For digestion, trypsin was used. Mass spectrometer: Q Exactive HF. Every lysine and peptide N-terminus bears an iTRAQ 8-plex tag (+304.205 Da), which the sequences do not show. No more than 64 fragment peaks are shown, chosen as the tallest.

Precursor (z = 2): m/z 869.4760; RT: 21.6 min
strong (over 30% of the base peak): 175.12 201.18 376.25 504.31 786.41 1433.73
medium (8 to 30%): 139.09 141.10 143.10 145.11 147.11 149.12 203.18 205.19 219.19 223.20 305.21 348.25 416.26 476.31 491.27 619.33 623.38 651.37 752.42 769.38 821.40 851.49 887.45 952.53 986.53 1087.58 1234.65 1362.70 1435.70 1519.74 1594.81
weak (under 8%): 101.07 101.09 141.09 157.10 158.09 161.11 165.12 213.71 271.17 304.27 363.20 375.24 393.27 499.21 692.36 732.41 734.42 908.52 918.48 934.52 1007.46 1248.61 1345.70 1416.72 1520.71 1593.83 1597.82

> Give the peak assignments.
m/z 175.12: y1 +R
m/z 416.26: y3 +QI
m/z 786.41: y7
m/z 887.45: y8 +T
m/z 986.53: y9 +V
m/z 1087.58: y10 +T
m/z 1234.65: y11 +F
m/z 1362.70: y12 +Q
m/z 376.25: b1 +A
m/z 504.31: b2 +Q
m/z 651.37: b3 +F
m/z 752.42: b4 +T
m/z 851.49: b5 +V
m/z 952.53: b6 +T
m/z 158.09: y1-NH3
m/z 271.17: y2-NH3
m/z 769.38: y7-NH3
m/z 734.42: b4-H2O
m/z 934.52: b6-H2O
m/z 1433.73: b11-NH3
m/z 348.25: a1
m/z 476.31: a2
m/z 623.38: a3
m/z 499.21: internal PGSEQ
m/z 101.07: imm(Q)
m/z 305.21: whole tag

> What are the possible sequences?
AQFTVTPGSEQIR, probability 0.99
Another precursor seems to contribute: ADQIADESLESTR (2+, m/z 869.94): y3 363.20, b2 491.27, b3 619.33, y6 692.36, b4 732.41, y7 821.40, b6 918.48, y9 1007.46